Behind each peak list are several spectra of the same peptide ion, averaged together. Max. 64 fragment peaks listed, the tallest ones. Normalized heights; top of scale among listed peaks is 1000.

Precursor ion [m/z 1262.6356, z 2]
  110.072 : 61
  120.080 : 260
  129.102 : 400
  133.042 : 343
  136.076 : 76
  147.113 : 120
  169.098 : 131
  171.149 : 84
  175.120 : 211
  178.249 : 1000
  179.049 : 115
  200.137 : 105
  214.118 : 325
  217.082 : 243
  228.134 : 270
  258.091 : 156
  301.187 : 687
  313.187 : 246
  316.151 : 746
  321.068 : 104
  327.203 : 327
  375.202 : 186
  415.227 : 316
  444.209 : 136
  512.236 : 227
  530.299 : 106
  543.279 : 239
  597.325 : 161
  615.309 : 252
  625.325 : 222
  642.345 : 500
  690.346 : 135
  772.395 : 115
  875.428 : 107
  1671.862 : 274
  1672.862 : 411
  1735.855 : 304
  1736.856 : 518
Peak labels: {"147.113": "y_1 +K", "301.187": "y_3 +PG", "615.309": "y_6 +AEN", "875.428": "y_8 +M[Oxidation]I", "1735.855": "y_16", "217.082": "b_2 +TD", "316.151": "b_3 +V", "642.345": "b_6 +VNL", "129.102": "y_1-18", "1671.862": "y_16-64", "512.236": "b_5-17", "625.325": "b_6-17", "169.098": "int(PA)", "200.137": "int(NL-28)", "214.118": "int(VN)", "228.134": "int(NL)", "313.187": "int(VVN)", "327.203": "int(VNL)", "375.202": "int(NLF)", "530.299": "int(PATFL)", "120.080": "immonium F", "1672.862": "y_16-64 iso1", "1736.856": "y_16 iso1"}
Hits:
1) TDVVNLFPATFLTTEM[Oxidation]IAENPGK | fairly confident
Modifications: oxidation on M16
Chemical formula: C113H178N26O37S
Explained intensity: 68%
Backbone bonds with an ion: 8 of 22
From protein: Ferroxidase HEPHL1 (HEPHL1, Q6MZM0)
Position in protein: 320-342
Residues the ladder does not order: T1-D2, V4-L6, P8-E15, M16-I17, A18-N20, P21-G22

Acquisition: Species sampled: Homo sapiens. The technique used to fragment the peptides was HCD.